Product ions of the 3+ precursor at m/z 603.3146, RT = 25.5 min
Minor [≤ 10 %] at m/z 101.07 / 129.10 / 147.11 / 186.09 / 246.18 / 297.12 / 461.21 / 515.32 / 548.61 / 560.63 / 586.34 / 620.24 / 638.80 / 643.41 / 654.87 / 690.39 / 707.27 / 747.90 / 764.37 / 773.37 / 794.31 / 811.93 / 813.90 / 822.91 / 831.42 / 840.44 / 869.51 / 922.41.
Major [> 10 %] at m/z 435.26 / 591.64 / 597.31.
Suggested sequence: QGQDAHSSKPEKPATVK (0.99)
PTMs: none
Matched intensity: 88%
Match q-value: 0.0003
Observed mass: 1806.922 Da
Ions assigned: 147.11 (y1+), 246.18 (y2+), 515.32 (y5+), 643.41 (y6+), 869.51 (y8+), 435.26 (y8++), 586.34 (y11++), 654.87 (y12++), 690.39 (y13++), 747.90 (y14++), 811.93 (y15++), 840.44 (y16++), 560.63 (y16+++), 186.09 (b2+), 831.42 (b16++), 297.12 (b3-NH3+), 620.24 (b6-NH3+), 707.27 (b7-NH3+), 794.31 (b8-NH3+), 922.41 (b9-NH3+), 461.21 (b9-H2O++), 638.80 (b12-NH3++), 773.37 (b15-NH3++), 822.91 (b16-NH3++), 101.07 (a1+), 597.31 (prec-H2O+++)

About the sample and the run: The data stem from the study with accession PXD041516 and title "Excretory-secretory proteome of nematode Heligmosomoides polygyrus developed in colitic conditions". Source organism: Heligmosomoides polygyrus bakeri. Conditions of this sample: material: excretory-secretory products; time: L4 stage (6 days post infection). Proteins were digested with trypsin. Spectra from LTQ Orbitrap Elite.